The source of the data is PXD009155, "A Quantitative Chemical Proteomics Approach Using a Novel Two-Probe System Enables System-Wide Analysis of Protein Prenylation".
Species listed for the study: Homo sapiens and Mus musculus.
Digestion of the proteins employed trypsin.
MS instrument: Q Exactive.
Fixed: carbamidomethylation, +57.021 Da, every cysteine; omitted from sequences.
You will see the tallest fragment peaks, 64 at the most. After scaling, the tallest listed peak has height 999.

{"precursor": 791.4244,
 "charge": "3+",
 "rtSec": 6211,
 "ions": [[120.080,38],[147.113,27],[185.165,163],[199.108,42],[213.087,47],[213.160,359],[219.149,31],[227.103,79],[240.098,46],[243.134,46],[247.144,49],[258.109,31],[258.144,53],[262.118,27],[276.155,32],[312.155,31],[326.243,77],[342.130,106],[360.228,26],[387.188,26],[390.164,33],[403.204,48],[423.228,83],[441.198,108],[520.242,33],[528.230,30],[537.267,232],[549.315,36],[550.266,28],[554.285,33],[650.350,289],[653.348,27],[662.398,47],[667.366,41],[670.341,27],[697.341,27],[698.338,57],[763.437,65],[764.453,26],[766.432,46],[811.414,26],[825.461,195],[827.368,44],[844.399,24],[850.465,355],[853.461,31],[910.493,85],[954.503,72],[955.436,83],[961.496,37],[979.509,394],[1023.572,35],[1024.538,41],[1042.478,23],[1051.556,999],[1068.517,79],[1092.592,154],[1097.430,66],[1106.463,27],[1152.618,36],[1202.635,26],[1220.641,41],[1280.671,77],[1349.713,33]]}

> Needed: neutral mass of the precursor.
By the relation M = (m/z − 1.00728) × 3, M is 2371.251 Da.

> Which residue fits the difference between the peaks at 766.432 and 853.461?
Observed 87.029, residue mass 87.032, matched to serine (S).

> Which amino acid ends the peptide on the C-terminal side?
Lysine, i.e. K.

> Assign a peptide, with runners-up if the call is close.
{"VLLPDEVSGLEQLESIINFEK": "near certain"}

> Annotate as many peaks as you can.
147.113 y1; 276.155 y2; 423.228 y3; 537.267 y4; 650.350 y5; 763.437 y6; 850.465 y7; 979.509 y8; 1092.592 y9; 1220.641 y10; 213.160 b2; 326.243 b3; 667.366 b6; 766.432 b7; 853.461 b8; 910.493 b9; 1023.572 b10; 1152.618 b11; 1280.671 b12; 258.144 y2-H2O; 520.242 y4-NH3; 961.496 y8-H2O; 1202.635 y10-H2O; 185.165 a2; 213.087 internal PD; 240.098 internal EQ-H2O; 243.134 internal LE; 258.109 internal EQ; 262.118 internal NF; 342.130 internal PDE; 387.188 internal SGLE; 441.198 internal PDEV; 528.230 internal PDEVS; 120.080 imm. F